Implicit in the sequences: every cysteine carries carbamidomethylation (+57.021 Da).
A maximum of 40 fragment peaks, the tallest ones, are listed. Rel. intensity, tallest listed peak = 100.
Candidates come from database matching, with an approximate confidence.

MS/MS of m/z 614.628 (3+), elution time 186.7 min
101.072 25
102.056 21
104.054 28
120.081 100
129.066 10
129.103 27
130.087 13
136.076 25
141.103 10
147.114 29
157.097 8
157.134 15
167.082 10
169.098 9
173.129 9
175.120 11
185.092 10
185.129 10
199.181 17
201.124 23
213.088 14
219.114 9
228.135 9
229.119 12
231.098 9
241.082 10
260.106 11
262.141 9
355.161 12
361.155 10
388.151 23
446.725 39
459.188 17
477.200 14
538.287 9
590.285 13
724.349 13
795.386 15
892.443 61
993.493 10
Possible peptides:
  EEFAIMQTPAGELYDK (prob. 99%)
Mods: none; Share of listed intensity explained: 83%; Bonds covered: 9 of 15; Source protein: Stalled ribosome sensor GCN1 (GCN1, Q92616); Residues: 761-776; Measured neutral mass: 1840.862 Da; Residues the ladder does not order: E1-A4, M6-Q7, G11-E12, L13-Y14
Identified fragments: immonium Q 101.072 | a1 102.056 | immonium M 104.054 | immonium F 120.081 | internal-AG 129.066 | y1-H2O 129.103 | y1-NH3 130.087 | immonium Y 136.076 | internal-PA-CO 141.103 | y1 147.114 | internal-AI-CO 157.134 | internal-PA 169.098 | internal-AI 185.129 | internal-FA 219.114 | a2 231.098 | b2-H2O 241.082 | internal-MQ 260.106 | y2 262.141 | internal-PAGE 355.161 | internal-MQT 361.155 | b3-H2O 388.151 | y8 2+ 446.725 | b4-H2O 459.188 | b4 477.200 | y4 538.287 | b5 590.285 | y6 724.349 | y7 795.386 | y8 892.443 | y9 993.493

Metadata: Origin (species): Homo sapiens. Sample details: material: cell line; strain: IGROV1. The digestion used trypsin. The fragmentation method was HCD.